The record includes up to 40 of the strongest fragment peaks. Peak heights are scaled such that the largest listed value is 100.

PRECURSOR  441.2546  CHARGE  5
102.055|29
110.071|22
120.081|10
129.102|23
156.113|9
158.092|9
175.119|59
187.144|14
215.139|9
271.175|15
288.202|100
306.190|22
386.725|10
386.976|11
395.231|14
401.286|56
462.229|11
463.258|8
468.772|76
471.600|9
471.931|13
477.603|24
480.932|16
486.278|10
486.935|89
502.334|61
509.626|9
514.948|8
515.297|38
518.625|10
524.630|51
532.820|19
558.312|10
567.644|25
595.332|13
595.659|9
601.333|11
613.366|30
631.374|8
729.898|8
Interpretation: RAAVGRPLDKHEGALETLLR [confident]
Modifications: none | Elemental formula: C95H164N32O28 | Precursor error: -1.2 ppm | Backbone bonds with an ion: 10 of 19 | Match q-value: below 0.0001 | Source protein: Programmed cell death 6-interacting protein (PDCD6IP, Q8WUM4) | Protein positions: 51-70 | Organism: Homo sapiens | Neutral mass: 2201.237 Da
Ions assigned: y2 288.202, b14 3+ 486.935, b9 2+ 468.772, y4 502.334, y1 175.119, y3 401.286, b15 3+ 524.630, y5-H2O 613.366, Imm-E 102.055, b16 3+ 567.644, Imm-H 110.071, b6 2+ 306.190, b10 2+ 532.820, y2-NH3 271.175, TL-CO internal 187.144, b17 3+ 601.333, y1-NH3 158.092, TL internal 215.139, b14 2+ 729.898, b13 3+ 463.258, y5 631.374

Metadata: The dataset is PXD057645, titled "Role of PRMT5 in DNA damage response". Sample organism: Homo sapiens. The sample: treatment: untreated. The digestion used trypsin. Acquired on Orbitrap Exploris 240 with HCD.